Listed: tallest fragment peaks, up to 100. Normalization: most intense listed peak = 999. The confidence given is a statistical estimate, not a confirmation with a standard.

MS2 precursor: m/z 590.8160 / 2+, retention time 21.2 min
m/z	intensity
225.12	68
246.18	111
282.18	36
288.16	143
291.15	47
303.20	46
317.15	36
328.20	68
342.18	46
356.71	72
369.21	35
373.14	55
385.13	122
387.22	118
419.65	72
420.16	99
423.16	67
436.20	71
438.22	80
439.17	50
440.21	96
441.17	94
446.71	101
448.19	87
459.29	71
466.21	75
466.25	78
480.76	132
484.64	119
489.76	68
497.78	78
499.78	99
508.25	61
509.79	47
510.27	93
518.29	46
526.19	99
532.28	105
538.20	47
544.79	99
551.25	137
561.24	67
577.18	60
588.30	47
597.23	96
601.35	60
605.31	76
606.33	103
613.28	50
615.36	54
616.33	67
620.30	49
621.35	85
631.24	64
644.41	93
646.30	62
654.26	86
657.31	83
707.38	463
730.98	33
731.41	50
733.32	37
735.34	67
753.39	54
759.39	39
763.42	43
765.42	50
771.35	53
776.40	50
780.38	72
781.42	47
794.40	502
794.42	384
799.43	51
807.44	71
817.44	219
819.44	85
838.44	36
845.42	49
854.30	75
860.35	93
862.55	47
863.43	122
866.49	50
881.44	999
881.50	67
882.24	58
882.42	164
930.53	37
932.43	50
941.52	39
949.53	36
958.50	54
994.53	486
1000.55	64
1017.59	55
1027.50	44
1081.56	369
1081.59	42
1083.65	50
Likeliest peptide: VSISSTM(+15.99)GVGVK
ID confidence: secure
Not ruled out: nothing close
Calculated mass: 1179.6169 Da
Precursor error: +0.4 ppm
Explained intensity: 41%
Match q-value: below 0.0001
Protein: Large ribosomal subunit protein uL1 (rplA, Q57CP5)
Residues: 212-223
Taxon: Brucella abortus
Observed mass: 1179.617 Da
Order not fixed by the main ion series: G8-V9, V11-K12
Peak identities:
246.18,y2
282.18,b3-H2O
288.16,internal SIS
303.20,y3
369.21,b4-H2O
387.22,b4
423.16,internal SSTM(+15.99)
459.29,y5
532.28,y11-H2O(2+)
606.33,y6
707.38,y7
776.40,y8-H2O
794.40,y8
817.44,y9-CH4SO
863.43,y9-H2O
881.44,y9
994.53,y10
1081.56,y11

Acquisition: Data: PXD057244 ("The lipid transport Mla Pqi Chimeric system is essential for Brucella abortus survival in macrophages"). The sample is from Brucella abortus. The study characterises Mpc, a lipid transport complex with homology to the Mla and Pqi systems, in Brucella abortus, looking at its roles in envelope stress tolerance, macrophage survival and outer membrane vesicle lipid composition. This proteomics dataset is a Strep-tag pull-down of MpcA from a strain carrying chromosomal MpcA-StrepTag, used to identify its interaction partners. Conditions of this sample: material: cell lysate; extract: Strep-tag affinity pull-down of MpcA (MagStrep XT beads). For digestion, trypsin was used. Analysis was carried out on timsTOF Pro.